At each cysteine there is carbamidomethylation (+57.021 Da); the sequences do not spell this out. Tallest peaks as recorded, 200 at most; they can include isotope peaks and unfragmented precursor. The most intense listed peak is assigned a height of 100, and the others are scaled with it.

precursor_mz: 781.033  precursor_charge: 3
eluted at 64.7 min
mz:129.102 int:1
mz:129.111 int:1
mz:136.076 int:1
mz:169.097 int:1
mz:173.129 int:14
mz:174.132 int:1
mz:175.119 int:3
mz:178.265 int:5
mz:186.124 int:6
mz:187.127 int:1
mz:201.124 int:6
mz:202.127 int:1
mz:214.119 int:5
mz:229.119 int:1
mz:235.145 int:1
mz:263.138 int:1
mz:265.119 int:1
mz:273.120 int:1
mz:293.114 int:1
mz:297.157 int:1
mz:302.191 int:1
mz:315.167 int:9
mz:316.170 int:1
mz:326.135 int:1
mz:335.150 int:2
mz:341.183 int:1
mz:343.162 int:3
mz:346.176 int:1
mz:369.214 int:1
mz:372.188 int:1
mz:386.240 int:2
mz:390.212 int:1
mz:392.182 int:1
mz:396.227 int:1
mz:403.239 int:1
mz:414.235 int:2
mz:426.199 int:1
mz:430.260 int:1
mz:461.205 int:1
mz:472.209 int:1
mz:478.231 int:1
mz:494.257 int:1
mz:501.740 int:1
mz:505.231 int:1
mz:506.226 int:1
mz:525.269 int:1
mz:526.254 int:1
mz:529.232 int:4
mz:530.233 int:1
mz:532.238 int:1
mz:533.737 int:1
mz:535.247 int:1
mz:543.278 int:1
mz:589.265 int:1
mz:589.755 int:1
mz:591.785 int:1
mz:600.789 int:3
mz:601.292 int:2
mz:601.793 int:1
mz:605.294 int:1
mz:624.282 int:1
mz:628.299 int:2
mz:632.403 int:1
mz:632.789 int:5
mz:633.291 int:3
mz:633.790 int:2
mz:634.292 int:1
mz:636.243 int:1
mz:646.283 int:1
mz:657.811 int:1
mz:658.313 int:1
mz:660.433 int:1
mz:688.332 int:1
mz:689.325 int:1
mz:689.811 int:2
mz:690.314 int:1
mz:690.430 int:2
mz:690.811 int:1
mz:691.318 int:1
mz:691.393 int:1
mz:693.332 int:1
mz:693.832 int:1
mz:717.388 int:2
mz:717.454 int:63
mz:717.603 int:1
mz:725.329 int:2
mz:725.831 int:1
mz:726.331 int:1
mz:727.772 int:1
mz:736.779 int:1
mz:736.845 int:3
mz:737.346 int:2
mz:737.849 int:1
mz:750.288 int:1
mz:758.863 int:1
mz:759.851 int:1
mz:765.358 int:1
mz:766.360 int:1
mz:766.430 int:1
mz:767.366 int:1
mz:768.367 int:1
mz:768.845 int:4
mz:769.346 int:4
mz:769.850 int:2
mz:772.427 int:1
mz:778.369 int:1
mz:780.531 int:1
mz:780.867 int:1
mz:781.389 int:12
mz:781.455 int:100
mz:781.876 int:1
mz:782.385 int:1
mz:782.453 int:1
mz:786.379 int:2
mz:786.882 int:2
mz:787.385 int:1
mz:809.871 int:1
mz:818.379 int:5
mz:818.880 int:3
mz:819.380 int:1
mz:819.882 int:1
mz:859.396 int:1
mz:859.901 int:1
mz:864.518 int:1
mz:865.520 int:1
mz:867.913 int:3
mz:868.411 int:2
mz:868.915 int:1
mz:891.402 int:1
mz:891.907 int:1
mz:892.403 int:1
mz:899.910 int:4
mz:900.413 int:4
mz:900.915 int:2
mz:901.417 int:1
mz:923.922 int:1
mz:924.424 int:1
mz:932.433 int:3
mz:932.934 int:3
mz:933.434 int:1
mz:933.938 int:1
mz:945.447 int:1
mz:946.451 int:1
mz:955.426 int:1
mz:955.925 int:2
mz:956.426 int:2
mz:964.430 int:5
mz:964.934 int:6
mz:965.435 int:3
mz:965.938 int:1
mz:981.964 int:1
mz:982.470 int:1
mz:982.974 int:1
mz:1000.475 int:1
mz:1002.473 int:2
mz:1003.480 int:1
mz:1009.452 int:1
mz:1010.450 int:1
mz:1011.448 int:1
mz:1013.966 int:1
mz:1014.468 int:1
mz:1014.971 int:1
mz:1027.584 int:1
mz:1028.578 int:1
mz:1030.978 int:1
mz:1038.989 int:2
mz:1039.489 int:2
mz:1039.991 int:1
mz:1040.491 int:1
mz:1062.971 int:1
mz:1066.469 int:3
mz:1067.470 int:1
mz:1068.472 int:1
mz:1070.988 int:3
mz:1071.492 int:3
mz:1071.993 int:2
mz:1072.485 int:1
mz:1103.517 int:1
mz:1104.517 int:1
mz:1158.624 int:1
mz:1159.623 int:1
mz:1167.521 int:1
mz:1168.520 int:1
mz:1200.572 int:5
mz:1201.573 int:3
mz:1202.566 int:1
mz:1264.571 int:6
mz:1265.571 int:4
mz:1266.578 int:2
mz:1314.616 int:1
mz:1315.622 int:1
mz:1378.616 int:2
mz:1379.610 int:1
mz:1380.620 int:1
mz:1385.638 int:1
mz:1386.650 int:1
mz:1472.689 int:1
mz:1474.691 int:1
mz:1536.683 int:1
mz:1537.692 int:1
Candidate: TVNVEYVSANPTGPM(ox)HVGHCR, 99%
Mods: oxidation on M15
Formula: C98H153N31O32S2
Explained intensity: 53%
Bonds covered: 18 of 20
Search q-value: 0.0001
Peak labels: 173.129: a2 | 315.167: b3 | 1264.571: y11 | 201.124: b2 | 186.124: internal VN-CO | 964.934: y17++ 13C | 632.789: y11++ | 964.430: y17++ | 1200.572: y11-CH4SO | 818.379: y15++ | 214.119: internal VN | 768.845: y14++ | 769.346: y14++ 13C | 529.232: y4 | 900.413: y16++ 13C | 1265.571: y11 13C | 899.910: y16++ | 343.162: internal NVE | 932.934: y17-CH4SO++ 13C | 818.880: y15++ 13C | 965.435: y17++ 13C2 | 1071.492: y19++ 13C | 1070.988: y19++ | 633.291: y11++ 13C | 175.119: y1 | 1066.469: y9 | 1201.573: y11-CH4SO 13C | 736.845: y14-CH4SO++ | 600.789: y11-CH4SO++ | 932.433: y17-CH4SO++ | 867.913: y16-CH4SO++ | 689.811: y12++ | 1002.473: y9-CH4SO | 1039.489: y19-CH4SO++ 13C | 737.346: y14-CH4SO++ 13C | 955.925: y17-NH3++ | 900.915: y16++ 13C2 | 769.850: y14++ 13C2 | 414.235: b4 | 1266.578: y11 13C2 | 1038.989: y19-CH4SO++ | 868.411: y16-CH4SO++ 13C | 1378.616: y12 | 725.329: y13++ | 386.240: a4 | 633.790: y11++ 13C2 | 1071.993: y19++ 13C2 | 628.299: y5 | 601.292: y11-CH4SO++ 13C | 335.150: y2 | 956.426: y17-NH3++ 13C | 786.882: y15-CH4SO++ 13C | 786.379: y15-CH4SO++ | 1009.452: y8 | 933.434: y17-CH4SO++ 13C2 | 1167.521: y10 | 819.380: y15++ 13C2 | 765.358: y6 | 955.426: y17-H2O++ | 1014.468: y18++ 13C | 316.170: b3 13C | 392.182: internal VEY | 1314.616: y12-CH4SO | 945.447: y8-CH4SO | 1536.683: y14 | 506.226: internal NVEY | 533.737: y9++ | 1013.966: y18++ | 293.114: internal EY | 690.314: y12++ 13C | 725.831: y13++ 13C | 1010.450: y8 13C | 901.417: y16++ 13C3 | 1067.470: y9 13C | 787.385: y15-CH4SO++ 13C2 | 525.269: b5-H2O | 981.964: y18-CH4SO++ | 868.915: y16-CH4SO++ 13C2 | 174.132: a2 13C | 1040.491: y19-CH4SO++ 13C3 | 1039.991: y19-CH4SO++ 13C2 | 688.332: b6-H2O | 530.233: y4 13C | 657.811: y12-CH4SO++ | 1379.610: y12 13C | 543.278: b5 | 1014.971: y18++ 13C2 | 265.119: y4++ | 965.938: y17++ 13C3 | 946.451: y8-CH4SO 13C | 472.209: y3 | 1003.480: y9-CH4SO 13C | 726.331: y13++ 13C2 | 273.120: internal SAN | 982.974: y18-CH4SO++ 13C2 | 891.402: y16-NH3++ | 766.360: y6 13C | 202.127: b2 13C | 737.849: y14-CH4SO++ 13C2 | 501.740: y9-CH4SO++ | 1537.692: y14 13C | 229.119: internal VE | 235.145: internal YV-CO | 1103.517: y10-CH4SO | 1315.622: y12-CH4SO 13C | 690.811: y12++ 13C2 | 658.313: y12-CH4SO++ 13C | 372.188: internal VSAN | 505.231: y8++ | 1472.689: y14-CH4SO | 809.871: y15-NH3++ | 634.292: y11++ 13C3 | 982.470: y18-CH4SO++ 13C | 396.227: b4-H2O | 819.882: y15++ 13C3 | 136.076: immonium Y | 263.138: internal YV | 1072.485: y19++ 13C3 | 1168.520: y10 13C | 1202.566: y11-CH4SO 13C2 | 1380.620: y12 13C2 | 691.318: y12++ 13C3 | 892.403: y16-NH3++ 13C2 | 891.907: y16-NH3++ 13C | 601.793: y11-CH4SO++ 13C2 | 693.332: y13-CH4SO++ | 1068.472: y9 13C2 | 693.832: y13-CH4SO++ 13C | 526.254: b5-NH3 | 297.157: b3-H2O | 933.938: y17-CH4SO++ 13C3 | 1104.517: y10-CH4SO 13C | 187.127: internal VN-CO 13C | 1011.448: y8 13C2

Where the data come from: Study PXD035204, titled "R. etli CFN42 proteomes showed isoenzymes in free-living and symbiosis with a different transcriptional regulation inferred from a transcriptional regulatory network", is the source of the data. Source organism: Rhizobium etli CFN 42. Conditions of this sample: strain: CFN42; material: free-living cells; setting: free-living culture; time: 6 h growth; medium: minimal medium with ammonium chloride and succinate. The peptides result from digestion with trypsin. Instrument = LTQ; fragmentation = HCD.